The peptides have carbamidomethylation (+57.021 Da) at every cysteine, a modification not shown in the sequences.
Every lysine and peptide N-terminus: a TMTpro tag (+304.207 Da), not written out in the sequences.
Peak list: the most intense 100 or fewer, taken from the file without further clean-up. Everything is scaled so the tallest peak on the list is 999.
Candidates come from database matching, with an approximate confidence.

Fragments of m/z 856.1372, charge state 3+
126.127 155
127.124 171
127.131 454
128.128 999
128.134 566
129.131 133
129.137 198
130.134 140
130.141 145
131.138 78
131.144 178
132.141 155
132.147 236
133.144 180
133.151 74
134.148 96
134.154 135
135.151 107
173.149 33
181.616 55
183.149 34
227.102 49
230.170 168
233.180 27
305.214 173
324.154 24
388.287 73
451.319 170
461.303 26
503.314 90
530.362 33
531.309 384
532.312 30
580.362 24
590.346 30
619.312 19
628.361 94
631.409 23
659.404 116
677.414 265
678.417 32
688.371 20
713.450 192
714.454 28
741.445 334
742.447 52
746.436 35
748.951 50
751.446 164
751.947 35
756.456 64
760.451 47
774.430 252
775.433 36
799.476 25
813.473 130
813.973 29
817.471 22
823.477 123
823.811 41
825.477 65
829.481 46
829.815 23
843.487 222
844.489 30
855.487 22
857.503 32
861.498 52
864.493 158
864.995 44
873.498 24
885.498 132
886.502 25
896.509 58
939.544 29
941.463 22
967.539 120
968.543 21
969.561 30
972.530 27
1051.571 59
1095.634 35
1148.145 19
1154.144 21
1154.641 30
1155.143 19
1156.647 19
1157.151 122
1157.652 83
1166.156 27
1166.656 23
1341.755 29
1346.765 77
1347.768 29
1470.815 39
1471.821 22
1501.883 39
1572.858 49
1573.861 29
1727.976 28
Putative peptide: PEPIPEPKEPS[+79.9663]PEK, near certain, 99%
Modified residues: phosphorylation on S11; Molecular formula: C95[13C]21H188N19[15N]6O36P; Mass error: -0.6 ppm; Explained intensity: 81%; Cleavages seen: 9 of 13; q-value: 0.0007; Protein match: Serine/arginine repetitive matrix protein 1 (SRRM1, Q8IYB3); Protein positions: 250-263; Residues the ladder does not order: P1-E2, P5-E6, P7-K8, P10-S11
Assignments: 126.127 (reporter ion); 127.124 (reporter ion); 127.131 (reporter ion); 128.128 (reporter ion); 128.134 (reporter ion); 129.131 (reporter ion); 129.137 (reporter ion); 130.134 (reporter ion); 130.141 (reporter ion); 131.138 (reporter ion); 131.144 (reporter ion); 132.141 (reporter ion); 132.147 (reporter ion); 133.144 (reporter ion); 133.151 (reporter ion); 134.148 (reporter ion); 134.154 (reporter ion); 135.151 (reporter ion); 227.102 (int. EP); 305.214 (intact tag); 324.154 (int. PEP); 451.319 (y1); 503.314 (a2); 530.362 (int. PK); 531.309 (b2); 532.312 (b2 isotope); 580.362 (y2); 628.361 (b3); 659.404 (y3-H2O); 677.414 (y3); 678.417 (y3 isotope); 713.450 (a4); 714.454 (a4 isotope); 741.445 (b4); 742.447 (b4 isotope); 746.436 (y4-H3PO4); 748.951 (b8++); 751.446 (y8-H3PO4++); 751.947 (y8-H3PO4++ isotope); 756.456 (int. PEPK); 813.473 (b9++); 813.973 (b9++ isotope); 823.477 (parent-H3PO4+++); 823.811 (parent-H3PO4+++ isotope); 843.487 (y5-H3PO4); 844.489 (y5-H3PO4 isotope); 864.493 (y10-H3PO4++); 864.995 (y10-H3PO4++ isotope); 885.498 (int. PEPKE); 886.502 (int. PEPKE isotope); 896.509 (b11-H3PO4++); 939.544 (a6); 941.463 (y5); 967.539 (b6); 968.543 (b6 isotope); 969.561 (y12-H3PO4++); 972.530 (y6-H3PO4); 1501.883 (y8-H3PO4); 1727.976 (y10-H3PO4)

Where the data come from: The biological material was derived from Homo sapiens. Recorded for this sample: strain: RPE1; material: cells; tmt mix: wild type and Cdh1 mutant, barasertib and untreated. Proteins were proteolysed with trypsin. Acquisition details: instrument Orbitrap Eclipse, fragmentation HCD.